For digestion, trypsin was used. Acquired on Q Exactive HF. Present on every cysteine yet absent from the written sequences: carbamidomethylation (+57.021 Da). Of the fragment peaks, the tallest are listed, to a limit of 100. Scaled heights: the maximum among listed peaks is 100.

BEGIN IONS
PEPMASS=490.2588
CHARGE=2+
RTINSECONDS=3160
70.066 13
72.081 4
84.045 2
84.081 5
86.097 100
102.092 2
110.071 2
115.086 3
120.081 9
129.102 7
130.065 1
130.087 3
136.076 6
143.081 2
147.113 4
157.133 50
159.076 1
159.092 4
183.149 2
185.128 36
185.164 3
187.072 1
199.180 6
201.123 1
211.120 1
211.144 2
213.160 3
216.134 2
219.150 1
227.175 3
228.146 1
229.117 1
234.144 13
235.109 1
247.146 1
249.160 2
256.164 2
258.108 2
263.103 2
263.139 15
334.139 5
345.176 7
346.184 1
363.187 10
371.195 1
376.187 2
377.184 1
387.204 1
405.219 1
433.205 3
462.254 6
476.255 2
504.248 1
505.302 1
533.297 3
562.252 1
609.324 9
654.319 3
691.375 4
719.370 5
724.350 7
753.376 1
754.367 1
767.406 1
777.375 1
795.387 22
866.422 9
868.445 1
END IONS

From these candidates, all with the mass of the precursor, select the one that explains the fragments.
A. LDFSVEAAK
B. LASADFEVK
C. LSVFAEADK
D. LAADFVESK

It is D, LAADFVESK. Match counts for b and y ions: 4 for A, 4 for B, 3 for C and 11 for D.

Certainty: secure, 99%
Assigned peaks: 86.097 is Imm-L/I, 157.133 is a2+, 185.128 is b2+, 795.387 is y7+, 234.144 is y2+, 363.187 is y3+, 866.422 is y8+, 609.324 is y5+, 120.081 is Imm-F, 129.102 is y1-H2O+, 345.176 is y3-H2O+, 724.350 is y6+, 462.254 is y4+, 334.139 is int. ADF, 84.081 is Imm-K-NH3, 72.081 is Imm-V, 147.113 is y1+, 433.205 is int. ADFV, 115.086 is int. AA-CO, 130.087 is y1-NH3+, 263.103 is int. DF, 143.081 is int. AA, 256.164 is b3+, 376.187 is int. FVE, 258.108 is int. AAD, 84.045 is Imm-E-H2O, 216.134 is y2-H2O+, 247.146 is int. FV, 201.123 is int. VE-CO, 159.076 is int. AD-CO, 229.117 is int. VE, 371.195 is b4+, 187.072 is int. AD, 219.150 is int. FV-CO, 777.375 is y7-H2O+, 235.109 is int. DF-CO